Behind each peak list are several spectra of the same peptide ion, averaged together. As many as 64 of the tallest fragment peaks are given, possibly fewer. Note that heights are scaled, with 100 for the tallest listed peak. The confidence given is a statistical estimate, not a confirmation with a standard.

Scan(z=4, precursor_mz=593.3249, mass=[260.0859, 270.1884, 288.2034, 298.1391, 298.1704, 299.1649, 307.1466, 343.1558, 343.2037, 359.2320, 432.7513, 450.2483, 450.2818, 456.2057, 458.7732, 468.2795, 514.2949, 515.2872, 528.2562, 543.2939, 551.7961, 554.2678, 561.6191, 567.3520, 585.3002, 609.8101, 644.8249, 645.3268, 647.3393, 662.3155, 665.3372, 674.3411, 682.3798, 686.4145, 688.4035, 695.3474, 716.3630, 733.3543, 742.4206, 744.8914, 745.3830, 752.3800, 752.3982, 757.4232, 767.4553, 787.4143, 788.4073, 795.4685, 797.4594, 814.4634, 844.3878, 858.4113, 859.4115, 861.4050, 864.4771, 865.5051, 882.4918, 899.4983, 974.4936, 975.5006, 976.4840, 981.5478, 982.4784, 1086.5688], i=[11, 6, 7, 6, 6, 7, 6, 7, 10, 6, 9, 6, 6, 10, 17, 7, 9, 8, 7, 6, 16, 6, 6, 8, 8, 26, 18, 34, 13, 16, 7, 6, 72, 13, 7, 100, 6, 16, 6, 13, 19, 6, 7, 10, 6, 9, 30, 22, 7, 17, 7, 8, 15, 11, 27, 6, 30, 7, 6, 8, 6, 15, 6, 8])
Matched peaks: 270.1884 -> b(2), 288.2034 -> y(2), 298.1704 -> internal PTV, 432.7513 -> b(8)-H2O 2+, 450.2483 -> y(7)-NH3 2+, 450.2818 -> b(4)-H2O, 458.7732 -> y(7) 2+, 468.2795 -> b(4), 514.2949 -> y(4), 543.2939 -> y(9)-NH3 2+, 551.7961 -> y(9) 2+, 567.3520 -> b(5), 644.8249 -> y(11) 2+, 665.3372 -> b(6)-NH3, 682.3798 -> b(6), 695.3474 -> y(12) 2+, 744.8914 -> y(13) 2+, 745.3830 -> y(13) 2+ 13C, 788.4073 -> y(14) 2+, 795.4685 -> b(7), 864.4771 -> b(8)-H2O, 865.5051 -> b(8)-NH3, 882.4918 -> b(8), 899.4983 -> y(7)-NH3, 981.5478 -> b(9)
Likeliest peptide: LRPTVDISVTADADFVRPELR
P(correct): 99%
Monoisotopic mass: 2369.2703 Da
Residues whose order the peaks leave open: L1-R2, P3-T4, A11-D12, A13-D14, F15-R17, P18-E19, L20-R21

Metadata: organism=Zea mays. Dissociation method: CID.